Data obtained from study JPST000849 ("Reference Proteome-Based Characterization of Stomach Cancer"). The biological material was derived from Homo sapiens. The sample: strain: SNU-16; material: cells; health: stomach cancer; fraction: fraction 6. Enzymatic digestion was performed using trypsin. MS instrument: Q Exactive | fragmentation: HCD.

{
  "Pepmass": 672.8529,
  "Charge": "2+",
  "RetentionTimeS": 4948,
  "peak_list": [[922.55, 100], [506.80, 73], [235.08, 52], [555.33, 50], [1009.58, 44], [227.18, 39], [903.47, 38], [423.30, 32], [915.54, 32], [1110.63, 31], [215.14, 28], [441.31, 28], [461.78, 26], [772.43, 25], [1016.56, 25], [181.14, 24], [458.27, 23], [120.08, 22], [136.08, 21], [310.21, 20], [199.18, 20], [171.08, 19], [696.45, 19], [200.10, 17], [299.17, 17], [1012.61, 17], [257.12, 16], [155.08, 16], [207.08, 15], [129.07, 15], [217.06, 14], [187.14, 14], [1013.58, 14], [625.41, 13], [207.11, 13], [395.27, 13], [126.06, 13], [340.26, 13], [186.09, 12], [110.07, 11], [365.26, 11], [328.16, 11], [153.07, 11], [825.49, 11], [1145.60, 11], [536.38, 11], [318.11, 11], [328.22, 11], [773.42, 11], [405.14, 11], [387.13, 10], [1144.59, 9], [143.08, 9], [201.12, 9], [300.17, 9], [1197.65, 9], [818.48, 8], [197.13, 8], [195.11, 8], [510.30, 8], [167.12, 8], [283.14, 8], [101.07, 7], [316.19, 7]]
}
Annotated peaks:
| m/z | ion |
|---|---|
| 181.14 | y1 |
| 365.26 | y3 |
| 625.41 | y5 |
| 696.45 | y6 |
| 922.55 | y8 |
| 461.78 | y8 2+ |
| 1009.58 | y9 |
| 1110.63 | y10 |
| 235.08 | b2 |
| 171.08 | b2-CH4SO |
| 217.06 | b2-H2O |
| 318.11 | b3-H2O |
| 405.14 | b4-H2O |
| 207.08 | a2 |
| 120.08 | Imm-F |
Putative IDs:
1) M[Oxidation]STSPEAFLALR[Label:13C(6)] | almost certain
Formula: C52[13C]6H95N15O19S
Matched intensity: 33%
From protein: DNA-dependent protein kinase catalytic subunit (PRKDC, P78527)
Position in protein: 3890-3901
Species: Homo sapiens
Observed mass: 1343.691 Da
Order taken from the database: M1-S2, P5-E6, F8-L9, A10-L11